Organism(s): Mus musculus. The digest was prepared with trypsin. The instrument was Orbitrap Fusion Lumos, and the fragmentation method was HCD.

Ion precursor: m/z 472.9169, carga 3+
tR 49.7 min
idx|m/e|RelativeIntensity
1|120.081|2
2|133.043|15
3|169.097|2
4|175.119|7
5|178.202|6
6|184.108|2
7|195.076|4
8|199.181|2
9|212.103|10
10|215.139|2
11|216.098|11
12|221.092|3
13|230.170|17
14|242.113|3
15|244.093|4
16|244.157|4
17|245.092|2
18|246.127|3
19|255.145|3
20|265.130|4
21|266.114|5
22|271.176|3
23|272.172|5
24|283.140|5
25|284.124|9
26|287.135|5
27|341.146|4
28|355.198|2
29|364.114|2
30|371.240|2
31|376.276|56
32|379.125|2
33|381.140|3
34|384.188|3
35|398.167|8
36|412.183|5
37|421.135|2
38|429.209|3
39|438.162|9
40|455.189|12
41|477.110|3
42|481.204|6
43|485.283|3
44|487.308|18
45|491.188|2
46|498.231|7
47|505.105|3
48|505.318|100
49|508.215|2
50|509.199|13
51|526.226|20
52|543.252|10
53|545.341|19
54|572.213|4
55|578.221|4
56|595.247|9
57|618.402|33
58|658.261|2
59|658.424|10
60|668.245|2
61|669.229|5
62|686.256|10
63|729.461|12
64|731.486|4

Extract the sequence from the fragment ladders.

From precursor m/z 472.9169 and charge 3+, the neutral mass comes to 1415.729 Da.

The y series is read from the C-terminus and starts from water plus a proton (19.018):
y1 376.276: +357.258 = K(+229.16)
y2 505.318: +129.042 = E
y3 618.402: +113.084 = L/I
y4 731.486: +113.084 = L/I
Delta (MH+ - last y): 685.25 = a stretch that the mass alone does not identify

Beginning at a proton (1.007), read the b ions from the N-terminus:
b2 212.103: +211.096 = a gap that fits N + P (order open)
b3 283.140: +71.037 = A
b4 398.167: +115.027 = D
b5 455.189: +57.022 = G
b6 526.226: +71.037 = A
b7 686.256: +160.030 = C(+57.02)

That gives <gap 211.096>ADGAC[+57.0215]LLEK[+229.1629]; these steps do not settle the rest. I and L are not distinguished.

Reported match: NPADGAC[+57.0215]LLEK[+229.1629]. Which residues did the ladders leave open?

NP weighs 211.096, for the gap of 211.096.
Whole peptide: calculated 1415.728 Da, measured 1415.729.

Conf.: almost certain
Explained peaks: 376.276 y1; 505.318 y2; 618.402 y3; 731.486 y4; 212.103 b2; 283.140 b3; 398.167 b4; 455.189 b5; 526.226 b6; 686.256 b7; 487.308 y2-H2O; 244.157 y2-H2O++; 195.076 b2-NH3; 265.130 b3-H2O; 266.114 b3-NH3; 381.140 b4-NH3; 438.162 b5-NH3; 508.215 b6-H2O; 509.199 b6-NH3; 668.245 b7-H2O; 669.229 b7-NH3; 184.108 a2; 255.145 a3; 498.231 a6; 658.261 a7; 169.097 int(PA); 244.093 int(ADG); 284.124 int(PAD); 341.146 int(PADG); 412.183 int(PADGA); 572.213 int(PADGAC[+57.0215]); 133.043 imm. C(cam); 230.170 tag ion